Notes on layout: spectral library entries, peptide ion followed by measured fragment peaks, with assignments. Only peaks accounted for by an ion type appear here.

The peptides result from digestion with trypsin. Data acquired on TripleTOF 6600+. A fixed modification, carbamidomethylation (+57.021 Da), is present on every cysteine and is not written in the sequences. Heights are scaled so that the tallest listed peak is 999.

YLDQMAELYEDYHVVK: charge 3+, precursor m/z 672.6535
> 136.076 999 <immonium Y>,
> 249.160 598 <a_2>,
> 277.158 350 <b_2>,
> 375.135 150 <int. DQM>,
> 445.224 150 <y_7++>,
> 446.171 200 <int. DQMA>,
> 482.316 124 <y_4>,
> 645.377 232 <y_5>,
> 760.406 150 <y_6>,
> 889.446 350 <y_7>,
> 964.438 152 <b_8>,
> 1052.512 450 <y_8>,
> 1165.574 200 <y_9>,
> 1294.635 150 <y_10>
Certainty: high, 99%